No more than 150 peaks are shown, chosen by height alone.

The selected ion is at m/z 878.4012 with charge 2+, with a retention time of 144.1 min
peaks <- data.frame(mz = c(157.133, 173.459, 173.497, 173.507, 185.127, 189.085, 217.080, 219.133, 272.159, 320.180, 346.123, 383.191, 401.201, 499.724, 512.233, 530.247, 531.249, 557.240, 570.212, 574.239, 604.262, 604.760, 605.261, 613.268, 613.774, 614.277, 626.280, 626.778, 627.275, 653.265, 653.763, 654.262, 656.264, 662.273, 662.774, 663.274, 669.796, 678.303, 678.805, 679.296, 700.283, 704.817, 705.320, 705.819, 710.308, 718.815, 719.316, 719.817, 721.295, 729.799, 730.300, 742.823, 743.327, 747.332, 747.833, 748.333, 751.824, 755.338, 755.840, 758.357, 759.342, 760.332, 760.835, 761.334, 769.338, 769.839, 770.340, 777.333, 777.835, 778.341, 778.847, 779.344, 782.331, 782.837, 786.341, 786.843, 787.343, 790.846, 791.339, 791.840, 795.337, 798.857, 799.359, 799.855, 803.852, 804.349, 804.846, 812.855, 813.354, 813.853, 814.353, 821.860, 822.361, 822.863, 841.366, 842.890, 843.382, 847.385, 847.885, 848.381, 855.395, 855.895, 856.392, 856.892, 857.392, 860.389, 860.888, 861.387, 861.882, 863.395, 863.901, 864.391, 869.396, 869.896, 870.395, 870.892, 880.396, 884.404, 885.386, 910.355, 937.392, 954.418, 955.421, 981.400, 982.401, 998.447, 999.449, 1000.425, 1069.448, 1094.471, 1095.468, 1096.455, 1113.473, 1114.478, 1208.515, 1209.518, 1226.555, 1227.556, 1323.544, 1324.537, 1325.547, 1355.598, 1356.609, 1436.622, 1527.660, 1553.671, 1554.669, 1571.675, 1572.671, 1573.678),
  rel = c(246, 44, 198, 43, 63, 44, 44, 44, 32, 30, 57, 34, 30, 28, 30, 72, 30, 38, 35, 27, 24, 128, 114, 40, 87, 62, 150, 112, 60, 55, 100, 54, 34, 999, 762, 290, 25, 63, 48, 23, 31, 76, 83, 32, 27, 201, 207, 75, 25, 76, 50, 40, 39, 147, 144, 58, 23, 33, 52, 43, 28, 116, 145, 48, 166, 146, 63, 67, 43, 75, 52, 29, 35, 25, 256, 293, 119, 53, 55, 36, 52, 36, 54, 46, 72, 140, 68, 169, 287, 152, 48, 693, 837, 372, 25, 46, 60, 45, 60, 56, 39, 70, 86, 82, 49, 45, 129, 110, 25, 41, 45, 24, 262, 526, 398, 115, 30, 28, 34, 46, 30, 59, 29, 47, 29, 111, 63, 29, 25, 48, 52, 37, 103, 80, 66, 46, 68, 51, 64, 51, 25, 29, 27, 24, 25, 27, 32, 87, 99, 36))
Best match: unassigned

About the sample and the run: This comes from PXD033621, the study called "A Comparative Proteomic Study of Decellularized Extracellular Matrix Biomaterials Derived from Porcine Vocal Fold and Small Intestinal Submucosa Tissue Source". The sample was sourced from Sus scrofa. Sample details: material: vocal fold; treatment: native (not decellularized). Enzyme: trypsin. Source instrument: Orbitrap Fusion.